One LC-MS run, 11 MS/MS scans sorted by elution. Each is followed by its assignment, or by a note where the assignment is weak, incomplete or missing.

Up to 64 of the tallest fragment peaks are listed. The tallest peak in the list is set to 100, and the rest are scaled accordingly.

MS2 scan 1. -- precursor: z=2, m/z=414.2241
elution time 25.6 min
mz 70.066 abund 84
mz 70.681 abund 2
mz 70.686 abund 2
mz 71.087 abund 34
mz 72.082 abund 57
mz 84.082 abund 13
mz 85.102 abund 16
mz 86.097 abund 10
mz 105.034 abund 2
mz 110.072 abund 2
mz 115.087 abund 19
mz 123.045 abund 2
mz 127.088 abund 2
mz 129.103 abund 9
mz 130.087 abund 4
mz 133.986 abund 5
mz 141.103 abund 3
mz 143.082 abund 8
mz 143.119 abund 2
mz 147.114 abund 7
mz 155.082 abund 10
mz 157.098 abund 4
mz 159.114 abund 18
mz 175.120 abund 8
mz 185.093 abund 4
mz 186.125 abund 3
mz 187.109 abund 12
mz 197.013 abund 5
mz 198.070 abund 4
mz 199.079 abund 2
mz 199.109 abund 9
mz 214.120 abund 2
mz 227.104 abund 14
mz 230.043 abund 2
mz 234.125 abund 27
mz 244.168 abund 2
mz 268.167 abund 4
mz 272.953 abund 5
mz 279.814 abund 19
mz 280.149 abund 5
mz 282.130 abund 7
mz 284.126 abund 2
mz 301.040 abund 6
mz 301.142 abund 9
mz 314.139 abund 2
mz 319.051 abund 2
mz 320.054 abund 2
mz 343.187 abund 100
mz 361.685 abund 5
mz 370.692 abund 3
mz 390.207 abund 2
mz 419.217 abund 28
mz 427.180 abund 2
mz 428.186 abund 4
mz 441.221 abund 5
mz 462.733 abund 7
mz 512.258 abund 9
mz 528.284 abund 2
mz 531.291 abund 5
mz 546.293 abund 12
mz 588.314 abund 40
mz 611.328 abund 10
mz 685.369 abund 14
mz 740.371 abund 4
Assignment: AAPGENLR, 0.30
Assigned peaks: 70.066 (imm P), 86.097 (imm L/I), 115.087 (a2), 143.082 (b2), 175.120 (y1), 284.126 (int. PGE), 343.187 (y6(2+)), 531.291 (y4), 588.314 (y5), 685.369 (y6)

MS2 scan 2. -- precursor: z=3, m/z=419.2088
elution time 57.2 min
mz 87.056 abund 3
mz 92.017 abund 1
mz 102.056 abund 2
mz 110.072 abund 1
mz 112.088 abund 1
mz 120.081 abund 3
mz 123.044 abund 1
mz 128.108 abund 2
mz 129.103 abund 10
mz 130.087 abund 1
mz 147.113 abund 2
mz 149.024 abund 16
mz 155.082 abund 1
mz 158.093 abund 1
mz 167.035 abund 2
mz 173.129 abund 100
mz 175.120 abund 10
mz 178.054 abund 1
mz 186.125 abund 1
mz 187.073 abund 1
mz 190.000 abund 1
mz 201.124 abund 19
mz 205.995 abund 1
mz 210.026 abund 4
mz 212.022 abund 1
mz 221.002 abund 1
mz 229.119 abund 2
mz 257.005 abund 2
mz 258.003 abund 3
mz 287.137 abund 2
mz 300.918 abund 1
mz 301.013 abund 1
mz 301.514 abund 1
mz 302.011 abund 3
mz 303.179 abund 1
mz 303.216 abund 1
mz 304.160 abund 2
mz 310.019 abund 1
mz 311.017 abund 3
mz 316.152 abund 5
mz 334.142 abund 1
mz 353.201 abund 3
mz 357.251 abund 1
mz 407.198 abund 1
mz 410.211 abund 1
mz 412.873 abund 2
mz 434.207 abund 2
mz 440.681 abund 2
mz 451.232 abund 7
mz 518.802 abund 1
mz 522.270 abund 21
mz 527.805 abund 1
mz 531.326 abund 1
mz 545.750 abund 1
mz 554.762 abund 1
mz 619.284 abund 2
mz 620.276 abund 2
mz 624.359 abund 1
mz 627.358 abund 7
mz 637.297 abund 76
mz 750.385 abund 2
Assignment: no confident match

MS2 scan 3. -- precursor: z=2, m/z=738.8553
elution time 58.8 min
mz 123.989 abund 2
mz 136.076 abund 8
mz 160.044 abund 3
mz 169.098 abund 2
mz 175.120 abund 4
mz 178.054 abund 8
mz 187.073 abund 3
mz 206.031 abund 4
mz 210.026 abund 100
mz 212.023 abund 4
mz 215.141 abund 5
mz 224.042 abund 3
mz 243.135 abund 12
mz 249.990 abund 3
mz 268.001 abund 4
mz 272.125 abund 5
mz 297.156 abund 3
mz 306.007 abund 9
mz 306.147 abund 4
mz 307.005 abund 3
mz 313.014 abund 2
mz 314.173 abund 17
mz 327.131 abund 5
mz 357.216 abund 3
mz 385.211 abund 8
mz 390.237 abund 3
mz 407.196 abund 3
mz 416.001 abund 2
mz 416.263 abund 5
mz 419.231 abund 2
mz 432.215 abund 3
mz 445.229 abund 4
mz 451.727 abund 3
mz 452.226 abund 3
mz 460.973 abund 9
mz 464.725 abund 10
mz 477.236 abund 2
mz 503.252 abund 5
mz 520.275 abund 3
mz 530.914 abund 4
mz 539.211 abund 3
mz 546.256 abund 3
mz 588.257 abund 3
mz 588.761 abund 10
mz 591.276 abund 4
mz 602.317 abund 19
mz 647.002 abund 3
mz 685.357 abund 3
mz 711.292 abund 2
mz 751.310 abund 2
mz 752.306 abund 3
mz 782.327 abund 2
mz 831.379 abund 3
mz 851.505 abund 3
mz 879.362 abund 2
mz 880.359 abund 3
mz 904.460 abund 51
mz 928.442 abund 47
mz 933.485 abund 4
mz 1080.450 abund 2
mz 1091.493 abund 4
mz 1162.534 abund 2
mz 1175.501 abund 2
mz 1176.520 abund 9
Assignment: no confident match

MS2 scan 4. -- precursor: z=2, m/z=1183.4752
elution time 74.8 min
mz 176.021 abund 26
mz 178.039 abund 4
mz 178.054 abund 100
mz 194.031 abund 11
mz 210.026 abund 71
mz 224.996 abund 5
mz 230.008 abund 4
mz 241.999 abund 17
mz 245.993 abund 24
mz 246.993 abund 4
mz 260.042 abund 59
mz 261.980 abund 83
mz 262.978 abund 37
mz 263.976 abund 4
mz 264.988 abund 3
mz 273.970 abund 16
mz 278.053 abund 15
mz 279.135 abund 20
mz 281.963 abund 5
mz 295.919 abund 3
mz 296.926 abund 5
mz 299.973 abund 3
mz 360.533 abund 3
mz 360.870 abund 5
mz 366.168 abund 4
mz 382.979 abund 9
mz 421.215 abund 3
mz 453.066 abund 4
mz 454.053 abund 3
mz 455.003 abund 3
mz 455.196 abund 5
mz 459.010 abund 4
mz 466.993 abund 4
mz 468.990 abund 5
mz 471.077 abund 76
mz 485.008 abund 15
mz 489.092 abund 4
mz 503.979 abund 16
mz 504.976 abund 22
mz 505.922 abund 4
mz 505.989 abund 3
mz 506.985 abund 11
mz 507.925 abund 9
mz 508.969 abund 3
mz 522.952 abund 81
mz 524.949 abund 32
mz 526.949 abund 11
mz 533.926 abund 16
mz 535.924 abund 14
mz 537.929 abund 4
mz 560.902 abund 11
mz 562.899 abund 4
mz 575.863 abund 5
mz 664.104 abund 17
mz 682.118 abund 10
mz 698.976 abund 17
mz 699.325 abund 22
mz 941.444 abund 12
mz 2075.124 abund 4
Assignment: unassigned

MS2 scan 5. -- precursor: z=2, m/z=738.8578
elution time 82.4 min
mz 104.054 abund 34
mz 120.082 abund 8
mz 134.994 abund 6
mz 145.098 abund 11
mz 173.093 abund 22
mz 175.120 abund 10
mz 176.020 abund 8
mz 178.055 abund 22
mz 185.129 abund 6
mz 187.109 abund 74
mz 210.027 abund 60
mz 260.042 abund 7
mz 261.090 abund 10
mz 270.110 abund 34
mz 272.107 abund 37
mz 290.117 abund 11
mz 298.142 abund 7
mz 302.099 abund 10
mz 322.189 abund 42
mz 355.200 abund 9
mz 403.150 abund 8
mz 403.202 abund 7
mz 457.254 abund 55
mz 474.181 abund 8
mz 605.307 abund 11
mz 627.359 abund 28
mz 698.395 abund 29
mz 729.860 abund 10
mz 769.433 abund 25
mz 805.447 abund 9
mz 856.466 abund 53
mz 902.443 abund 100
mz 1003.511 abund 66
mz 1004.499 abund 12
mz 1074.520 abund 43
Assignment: TADDAFSAAGLPGQR, 0.99
Bond coverage: 9 of 14
Assigned peaks: 120.082 (imm F), 145.098 (a2), 173.093 (b2), 175.120 (y1), 270.110 (b3-H2O), 302.099 (int. ADD), 403.150 (b4), 457.254 (y4), 474.181 (b5), 627.359 (y6), 698.395 (y7), 729.860 (parent-H2O(2+)), 769.433 (y8), 856.466 (y9)
Apparently also in the isolation window: ASMLATPAEPADFR (2+), giving 290.117 (b3), 322.189 (y2), 403.202 (b4), 605.307 (y5), 902.443 (y8), 1074.520 (y10)

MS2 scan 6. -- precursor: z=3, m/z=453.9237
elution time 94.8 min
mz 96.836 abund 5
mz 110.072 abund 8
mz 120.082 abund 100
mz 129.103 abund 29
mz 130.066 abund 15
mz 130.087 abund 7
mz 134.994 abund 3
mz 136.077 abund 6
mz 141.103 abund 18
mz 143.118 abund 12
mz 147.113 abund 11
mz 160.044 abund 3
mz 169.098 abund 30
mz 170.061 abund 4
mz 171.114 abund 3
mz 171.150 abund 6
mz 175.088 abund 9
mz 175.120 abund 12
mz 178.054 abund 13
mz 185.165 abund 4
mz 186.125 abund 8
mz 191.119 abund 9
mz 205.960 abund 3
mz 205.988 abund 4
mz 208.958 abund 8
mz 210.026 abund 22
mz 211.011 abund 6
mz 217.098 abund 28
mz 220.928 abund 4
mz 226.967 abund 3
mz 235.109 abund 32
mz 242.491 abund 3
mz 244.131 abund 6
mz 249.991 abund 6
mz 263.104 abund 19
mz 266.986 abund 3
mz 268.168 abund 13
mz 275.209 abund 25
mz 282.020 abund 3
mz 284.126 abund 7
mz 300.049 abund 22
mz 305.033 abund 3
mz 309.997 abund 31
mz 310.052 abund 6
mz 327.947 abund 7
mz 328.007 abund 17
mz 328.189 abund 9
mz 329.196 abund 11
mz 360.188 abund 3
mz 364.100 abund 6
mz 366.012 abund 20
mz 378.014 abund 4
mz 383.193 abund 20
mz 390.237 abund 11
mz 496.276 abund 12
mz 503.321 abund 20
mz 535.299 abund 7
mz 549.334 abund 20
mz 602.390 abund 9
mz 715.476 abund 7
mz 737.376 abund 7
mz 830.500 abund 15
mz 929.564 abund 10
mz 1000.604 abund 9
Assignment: FDPAVDLVLDKK, 0.80; or FDPGIDLVLDKK, 0.15
Different peptides fit this precursor.
Assigned peaks (first sequence): 120.082 (imm F), 129.103 (y1-H2O), 130.087 (y1-NH3), 147.113 (y1), 235.109 (a2), 263.104 (b2), 268.168 (int. PAV), 275.209 (y2), 284.126 (int. DPA), 328.189 (int. VDL), 383.193 (int. DPAV), 390.237 (y3), 496.276 (int. PAVDL), 503.321 (y4), 549.334 (y10(2+)), 602.390 (y5), 715.476 (y6), 830.500 (y7), 929.564 (y8), 1000.604 (y9)

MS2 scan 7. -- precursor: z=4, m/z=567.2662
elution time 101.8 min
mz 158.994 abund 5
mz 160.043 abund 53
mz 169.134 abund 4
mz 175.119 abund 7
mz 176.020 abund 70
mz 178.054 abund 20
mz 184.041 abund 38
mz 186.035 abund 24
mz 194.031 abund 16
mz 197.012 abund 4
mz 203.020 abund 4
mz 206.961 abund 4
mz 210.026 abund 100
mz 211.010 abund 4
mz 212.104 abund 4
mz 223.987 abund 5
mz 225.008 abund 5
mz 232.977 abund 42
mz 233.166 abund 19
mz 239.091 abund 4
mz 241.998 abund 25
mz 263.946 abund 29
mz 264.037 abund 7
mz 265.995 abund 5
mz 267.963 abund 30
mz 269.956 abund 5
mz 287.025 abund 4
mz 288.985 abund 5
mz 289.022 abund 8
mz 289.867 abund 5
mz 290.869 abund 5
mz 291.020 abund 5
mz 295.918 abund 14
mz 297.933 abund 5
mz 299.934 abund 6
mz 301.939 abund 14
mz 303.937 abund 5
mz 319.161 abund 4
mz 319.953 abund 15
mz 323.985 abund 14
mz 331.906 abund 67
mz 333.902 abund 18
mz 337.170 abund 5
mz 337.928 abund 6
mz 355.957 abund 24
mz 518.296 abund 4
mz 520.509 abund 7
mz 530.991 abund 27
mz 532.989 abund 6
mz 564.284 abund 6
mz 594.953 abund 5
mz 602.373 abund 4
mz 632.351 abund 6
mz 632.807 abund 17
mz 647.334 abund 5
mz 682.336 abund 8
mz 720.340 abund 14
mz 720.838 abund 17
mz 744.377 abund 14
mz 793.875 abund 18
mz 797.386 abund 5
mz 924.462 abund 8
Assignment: MGPNSWMVVHGAGTGHEELTR, 0.80
Assigned peaks: 175.119 (y1), 518.296 (y4), 564.284 (y11(2+)), 632.807 (y12(2+)), 647.334 (y5), 682.336 (y13(2+)), 797.386 (y15(2+)), 924.462 (y8-H2O)

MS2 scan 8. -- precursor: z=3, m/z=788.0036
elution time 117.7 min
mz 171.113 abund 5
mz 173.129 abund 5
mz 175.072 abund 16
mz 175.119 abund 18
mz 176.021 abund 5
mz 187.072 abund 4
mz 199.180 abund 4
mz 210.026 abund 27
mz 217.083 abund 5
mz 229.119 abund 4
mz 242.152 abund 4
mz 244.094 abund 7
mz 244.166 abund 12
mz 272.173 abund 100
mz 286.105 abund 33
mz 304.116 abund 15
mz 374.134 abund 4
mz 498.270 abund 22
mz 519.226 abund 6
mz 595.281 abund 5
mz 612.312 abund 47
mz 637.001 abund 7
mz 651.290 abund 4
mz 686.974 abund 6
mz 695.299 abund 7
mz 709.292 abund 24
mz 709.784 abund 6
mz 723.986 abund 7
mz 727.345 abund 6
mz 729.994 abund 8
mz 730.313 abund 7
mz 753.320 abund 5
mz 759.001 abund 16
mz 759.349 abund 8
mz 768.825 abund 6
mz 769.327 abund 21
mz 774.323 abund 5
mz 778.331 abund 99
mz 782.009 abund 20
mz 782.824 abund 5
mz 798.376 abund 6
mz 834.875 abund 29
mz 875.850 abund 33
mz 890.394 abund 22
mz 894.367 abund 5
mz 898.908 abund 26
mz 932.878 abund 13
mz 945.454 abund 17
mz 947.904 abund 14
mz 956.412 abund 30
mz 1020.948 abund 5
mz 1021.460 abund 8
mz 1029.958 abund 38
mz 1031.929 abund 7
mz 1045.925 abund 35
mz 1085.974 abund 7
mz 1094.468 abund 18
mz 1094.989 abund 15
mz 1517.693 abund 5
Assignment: no confident match

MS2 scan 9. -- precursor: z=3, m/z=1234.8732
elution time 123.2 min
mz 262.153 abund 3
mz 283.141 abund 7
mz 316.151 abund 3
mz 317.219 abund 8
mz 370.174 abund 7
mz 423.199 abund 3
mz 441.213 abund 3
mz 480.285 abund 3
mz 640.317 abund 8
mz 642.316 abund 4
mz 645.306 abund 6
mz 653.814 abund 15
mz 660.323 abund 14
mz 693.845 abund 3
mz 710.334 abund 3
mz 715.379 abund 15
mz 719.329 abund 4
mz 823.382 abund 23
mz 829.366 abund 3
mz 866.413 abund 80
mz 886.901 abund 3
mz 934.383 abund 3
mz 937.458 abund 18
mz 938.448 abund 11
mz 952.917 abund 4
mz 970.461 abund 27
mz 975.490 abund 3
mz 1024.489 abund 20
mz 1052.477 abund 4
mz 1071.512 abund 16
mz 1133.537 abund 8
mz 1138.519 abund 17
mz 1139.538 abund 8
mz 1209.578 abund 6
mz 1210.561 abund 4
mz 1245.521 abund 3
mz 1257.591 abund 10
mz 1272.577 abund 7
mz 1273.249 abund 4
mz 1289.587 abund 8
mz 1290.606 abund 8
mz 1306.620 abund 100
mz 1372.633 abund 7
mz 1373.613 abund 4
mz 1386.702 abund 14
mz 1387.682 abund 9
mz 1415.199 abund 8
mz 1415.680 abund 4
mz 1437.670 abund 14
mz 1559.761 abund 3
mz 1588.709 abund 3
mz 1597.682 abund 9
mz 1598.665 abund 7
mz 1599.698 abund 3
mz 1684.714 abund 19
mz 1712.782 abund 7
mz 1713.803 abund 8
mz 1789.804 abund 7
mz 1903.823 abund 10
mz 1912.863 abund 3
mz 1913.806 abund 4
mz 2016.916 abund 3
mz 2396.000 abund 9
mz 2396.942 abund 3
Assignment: unknown
Part of the spectrum fits: KDTDSLYFTWDTDSIDISC[+57.0215]MPANSAPEC[+57.0215]YGLK (3+), giving 317.219 (y3), 480.285 (y4), 640.317 (y5), 660.323 (b6), 823.382 (b7), 866.413 (y7), 1138.519 (y10), 1597.682 (y14), 1684.714 (y15), 1903.823 (b16), 2016.916 (b17)

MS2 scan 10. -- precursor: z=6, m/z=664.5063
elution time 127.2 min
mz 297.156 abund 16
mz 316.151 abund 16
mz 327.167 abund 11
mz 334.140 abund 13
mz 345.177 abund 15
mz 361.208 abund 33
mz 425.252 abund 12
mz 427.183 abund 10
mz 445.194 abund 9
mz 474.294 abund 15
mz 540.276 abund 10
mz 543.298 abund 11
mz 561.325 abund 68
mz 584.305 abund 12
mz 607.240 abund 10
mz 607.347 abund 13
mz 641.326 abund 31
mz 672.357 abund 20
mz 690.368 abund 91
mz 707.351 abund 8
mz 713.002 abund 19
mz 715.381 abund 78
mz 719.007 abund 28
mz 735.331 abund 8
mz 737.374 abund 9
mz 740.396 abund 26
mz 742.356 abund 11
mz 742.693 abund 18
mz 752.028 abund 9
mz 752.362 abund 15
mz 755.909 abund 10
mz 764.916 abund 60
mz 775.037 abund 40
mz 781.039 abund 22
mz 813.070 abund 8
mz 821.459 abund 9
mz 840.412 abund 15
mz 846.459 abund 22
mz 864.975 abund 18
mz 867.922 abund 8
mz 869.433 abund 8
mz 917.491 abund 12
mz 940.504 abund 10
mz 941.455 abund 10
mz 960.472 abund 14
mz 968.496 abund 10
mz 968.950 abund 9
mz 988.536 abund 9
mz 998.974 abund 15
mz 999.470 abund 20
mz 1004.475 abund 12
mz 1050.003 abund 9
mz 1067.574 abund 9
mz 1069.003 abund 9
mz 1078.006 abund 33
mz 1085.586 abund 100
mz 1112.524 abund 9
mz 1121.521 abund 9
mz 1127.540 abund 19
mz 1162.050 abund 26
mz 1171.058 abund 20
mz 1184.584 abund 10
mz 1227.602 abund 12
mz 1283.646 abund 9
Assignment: no confident match

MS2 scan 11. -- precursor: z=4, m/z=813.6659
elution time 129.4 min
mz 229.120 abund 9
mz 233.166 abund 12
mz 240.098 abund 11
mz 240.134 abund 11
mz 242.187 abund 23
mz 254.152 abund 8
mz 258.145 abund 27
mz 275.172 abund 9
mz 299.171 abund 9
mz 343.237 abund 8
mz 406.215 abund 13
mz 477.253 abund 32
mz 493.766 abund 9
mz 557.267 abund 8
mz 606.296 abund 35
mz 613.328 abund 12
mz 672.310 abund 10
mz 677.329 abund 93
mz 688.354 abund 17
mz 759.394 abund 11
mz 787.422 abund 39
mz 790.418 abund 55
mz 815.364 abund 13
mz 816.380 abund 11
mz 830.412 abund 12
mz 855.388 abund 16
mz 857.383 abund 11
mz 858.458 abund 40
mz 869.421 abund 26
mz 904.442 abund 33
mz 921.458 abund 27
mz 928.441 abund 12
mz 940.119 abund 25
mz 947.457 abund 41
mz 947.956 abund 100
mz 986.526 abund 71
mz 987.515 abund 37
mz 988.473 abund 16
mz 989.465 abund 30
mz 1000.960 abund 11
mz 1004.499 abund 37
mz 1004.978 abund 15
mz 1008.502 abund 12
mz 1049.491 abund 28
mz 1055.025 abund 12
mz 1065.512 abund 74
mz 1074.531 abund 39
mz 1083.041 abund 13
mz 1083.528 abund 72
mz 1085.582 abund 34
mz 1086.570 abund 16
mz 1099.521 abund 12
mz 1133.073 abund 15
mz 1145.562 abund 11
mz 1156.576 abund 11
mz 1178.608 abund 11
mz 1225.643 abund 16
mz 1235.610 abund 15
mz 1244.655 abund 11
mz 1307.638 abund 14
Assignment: unidentified

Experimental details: Digested with trypsin. Instrument: Q Exactive.